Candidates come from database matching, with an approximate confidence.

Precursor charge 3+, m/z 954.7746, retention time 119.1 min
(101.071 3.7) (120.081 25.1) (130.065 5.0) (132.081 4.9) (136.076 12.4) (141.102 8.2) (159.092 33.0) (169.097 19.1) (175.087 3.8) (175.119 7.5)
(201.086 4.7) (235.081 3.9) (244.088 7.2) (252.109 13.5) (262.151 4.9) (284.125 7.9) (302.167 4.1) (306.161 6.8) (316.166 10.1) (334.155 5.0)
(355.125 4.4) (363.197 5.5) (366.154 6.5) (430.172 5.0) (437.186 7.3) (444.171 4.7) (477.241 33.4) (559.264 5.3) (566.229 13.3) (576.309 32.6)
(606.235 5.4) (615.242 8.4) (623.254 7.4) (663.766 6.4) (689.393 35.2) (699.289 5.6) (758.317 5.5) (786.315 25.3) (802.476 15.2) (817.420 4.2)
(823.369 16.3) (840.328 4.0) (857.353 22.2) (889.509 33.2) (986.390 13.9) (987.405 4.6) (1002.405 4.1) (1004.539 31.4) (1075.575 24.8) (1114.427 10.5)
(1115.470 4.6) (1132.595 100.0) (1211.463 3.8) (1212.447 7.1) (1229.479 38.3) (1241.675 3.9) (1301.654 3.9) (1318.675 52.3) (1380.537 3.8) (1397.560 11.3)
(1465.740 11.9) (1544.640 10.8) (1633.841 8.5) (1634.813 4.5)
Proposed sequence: NHNAEGYAEQDPAFWGADSLLVNTSR
Conf.: confident, 99%
PTMs: none
Mass error: +0.5 ppm
Intensity explained: 91%
Cleavages seen: 23 of 25
Organism: Mus musculus
Order not shown by the fragments: N1-H2, Q10-D11
Assignments:
101.071	Q immonium
120.081	F immonium
136.076	Y immonium
141.102	int PA-CO
159.092	W immonium
169.097	int PA
175.119	y_1+
201.086	int AE
235.081	b_2-NH3+
252.109	b_2+
262.151	y_2+
284.125	int DPA
306.161	int FW-CO
316.166	int PAF
334.155	int FW
363.197	y_3+
366.154	b_3+
430.172	int WGAD
437.186	b_4+
444.171	int AEQD
477.241	y_4+
559.264	int PAFWG
566.229	b_5+
576.309	y_5+
615.242	b_11++
623.254	b_6+
663.766	b_12++
689.393	y_6+
699.289	b_13++
758.317	a_7+
786.315	b_7+
802.476	y_7+
817.420	y_15++
840.328	b_8-NH3+
857.353	b_8+
889.509	y_8+
986.390	b_9+
987.405	b_18++
1004.539	y_9+
1075.575	y_10+
1132.595	y_11+
1211.463	b_11-H2O+
1212.447	b_11-NH3+
1229.479	b_11+
1301.654	y_12-NH3+
1318.675	y_12+
1380.537	b_13-NH3+
1397.560	b_13+
1465.740	y_13+
1544.640	b_14+
1633.841	y_15+

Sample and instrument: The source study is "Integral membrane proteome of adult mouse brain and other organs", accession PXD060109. Taxonomy: Mus musculus. Sample details: genotype: wild type; material: intestine; extract: integral membrane fraction (carbonate-extracted); time: adult. The peptides come from proteins digested with trypsin.